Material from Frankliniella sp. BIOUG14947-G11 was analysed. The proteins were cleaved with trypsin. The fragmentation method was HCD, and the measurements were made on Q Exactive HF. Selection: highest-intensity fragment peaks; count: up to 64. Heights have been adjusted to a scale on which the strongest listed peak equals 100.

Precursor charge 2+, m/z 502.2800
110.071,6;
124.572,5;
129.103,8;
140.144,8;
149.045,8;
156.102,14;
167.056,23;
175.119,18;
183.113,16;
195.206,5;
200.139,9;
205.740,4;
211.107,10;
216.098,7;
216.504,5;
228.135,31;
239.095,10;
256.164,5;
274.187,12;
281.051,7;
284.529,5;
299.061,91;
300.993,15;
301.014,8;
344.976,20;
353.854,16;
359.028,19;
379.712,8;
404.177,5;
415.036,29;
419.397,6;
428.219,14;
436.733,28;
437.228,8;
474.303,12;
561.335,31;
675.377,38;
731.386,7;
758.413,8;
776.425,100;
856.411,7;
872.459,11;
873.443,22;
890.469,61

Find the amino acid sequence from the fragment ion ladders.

The precursor at m/z 502.2800 with charge 2+ has a neutral mass of 1002.545 Da.

y series read C-terminus first; origin at water plus a proton (19.018):
y1 175.119: +156.101 = R
y2 274.187: +99.068 = V
y? 474.303: +200.116 = possibly L/I + S, or T + V (order not shown)
y? 561.335: +87.032 = S
y? 675.377: +114.042 = N
y? 776.425: +101.048 = T
y? 890.469: +114.044 = N
The last y ion falls 113.08 short of MH+, which corresponds to L/I

Partial sequence: LNTNS<gap 200.116>VR. Each L may be isoleucine.

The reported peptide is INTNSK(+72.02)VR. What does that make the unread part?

200.116 Da is K(+72.02), whose residues add up to 200.116.
Calculated mass 1002.546 Da; observed 1002.545 Da.

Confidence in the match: 90%
Ion assignments: {"y1": 175.119, "a2": 200.139, "b2-17": 211.107, "NT internal": 216.098, "b2": 228.135, "y2": 274.187, "y6-18(2+)": 379.712, "y7-18(2+)": 436.733, "y7-17(2+)": 437.228, "y3": 474.303, "y4": 561.335, "y5": 675.377, "y6-18": 758.413, "y6": 776.425, "y7-18": 872.459, "y7-17": 873.443, "y7": 890.469}